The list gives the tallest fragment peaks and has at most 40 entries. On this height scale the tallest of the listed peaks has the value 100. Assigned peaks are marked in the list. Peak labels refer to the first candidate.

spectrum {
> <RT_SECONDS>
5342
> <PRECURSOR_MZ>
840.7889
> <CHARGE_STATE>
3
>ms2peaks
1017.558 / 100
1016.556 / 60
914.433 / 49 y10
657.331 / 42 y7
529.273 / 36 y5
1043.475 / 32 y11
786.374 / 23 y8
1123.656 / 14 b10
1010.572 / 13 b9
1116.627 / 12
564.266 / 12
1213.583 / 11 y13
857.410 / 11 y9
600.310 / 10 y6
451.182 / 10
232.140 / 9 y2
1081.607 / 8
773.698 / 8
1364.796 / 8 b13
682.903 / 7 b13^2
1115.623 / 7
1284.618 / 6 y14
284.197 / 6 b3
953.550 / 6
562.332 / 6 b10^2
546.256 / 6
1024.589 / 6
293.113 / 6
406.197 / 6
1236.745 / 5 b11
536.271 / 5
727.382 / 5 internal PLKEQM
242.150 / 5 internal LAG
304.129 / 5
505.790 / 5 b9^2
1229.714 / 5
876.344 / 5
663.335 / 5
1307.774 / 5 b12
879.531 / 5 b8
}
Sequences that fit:
1. LGIPLKEQMILAGIEGAEGAPAEGR (confidence 99%)
Elemental formula: C110H186N30O35S
Calculated mass: 2519.3418 Da
Precursor mass error: +1.2 ppm
Cleavages seen: 15 of 24
Species: Paracoccus denitrificans
Measured neutral mass: 2519.345 Da
Residues the ladder does not order: L1-I3, P4-Q8, P21-E23, G24-R25
Likely also present: ASYELVPGLVLSGSMR, charge 2, m/z 839.94; its peaks: b4 451.18, b5 564.27, b6 663.34, y10 1016.56, y11 1115.62

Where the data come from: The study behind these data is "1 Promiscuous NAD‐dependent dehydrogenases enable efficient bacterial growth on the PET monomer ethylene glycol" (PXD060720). Derived from Paracoccus denitrificans SD1. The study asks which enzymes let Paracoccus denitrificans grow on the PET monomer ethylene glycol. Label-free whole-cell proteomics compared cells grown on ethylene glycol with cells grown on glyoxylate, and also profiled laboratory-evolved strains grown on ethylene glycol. Experimental condition: material: cells. Protease: trypsin. Instrument = Orbitrap Exploris 480; fragmentation = HCD.